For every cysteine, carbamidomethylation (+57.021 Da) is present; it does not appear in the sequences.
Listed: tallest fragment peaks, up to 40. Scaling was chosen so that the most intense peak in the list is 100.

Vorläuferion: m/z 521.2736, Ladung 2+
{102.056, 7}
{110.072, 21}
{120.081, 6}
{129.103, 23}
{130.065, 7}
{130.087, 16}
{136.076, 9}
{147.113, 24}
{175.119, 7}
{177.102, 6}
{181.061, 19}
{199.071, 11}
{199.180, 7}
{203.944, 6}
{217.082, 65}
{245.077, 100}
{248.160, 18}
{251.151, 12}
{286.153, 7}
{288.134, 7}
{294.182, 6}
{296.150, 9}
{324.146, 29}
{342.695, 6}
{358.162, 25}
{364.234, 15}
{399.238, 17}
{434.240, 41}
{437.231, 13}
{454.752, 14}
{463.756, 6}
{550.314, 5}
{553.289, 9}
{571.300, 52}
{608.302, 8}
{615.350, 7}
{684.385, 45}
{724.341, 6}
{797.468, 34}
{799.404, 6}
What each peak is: y1+ +K at 147.113 | y2+ +T at 248.160 | y3+ +W at 434.240 | y4+ +H at 571.300 | y4++ at 286.153 | y5+ +L at 684.385 | y5++ at 342.695 | y6+ +L at 797.468 | y6++ at 399.238 | y7++ +E at 463.756 | b2+ +DE at 245.077 | b3+ +L at 358.162 | b5+ +LH at 608.302 | y1-H2O+ at 129.103 | y1-NH3+ at 130.087 | y4-H2O+ at 553.289 | y7-H2O++ at 454.752 | a2+ at 217.082 | int LH at 251.151 | int WT at 288.134 | int HW-CO at 296.150 | int HW at 324.146 | int LLH at 364.234 | int LHW at 437.231 | int LLHW at 550.314 | immonium E at 102.056 | immonium H at 110.072
Assignment: DELLHWTK (prob. 99%)
Elemental formula: C48H72N12O14 | Calculated mass: 1040.5291 Da | Precursor error: +3.4 ppm | Intensity explained: 86% | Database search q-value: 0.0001 | Measured neutral mass: 1040.533 Da | Residues the ladder does not order: none

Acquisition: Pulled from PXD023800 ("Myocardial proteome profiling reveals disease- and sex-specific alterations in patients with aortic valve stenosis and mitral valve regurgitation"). Derived from Homo sapiens. Recorded for this sample: run type: pooled QC; method: Q Exactive HF-X, label-free data-dependent acquisition, unfractionated. Cleavage enzyme: trypsin. Fragmentation type: HCD.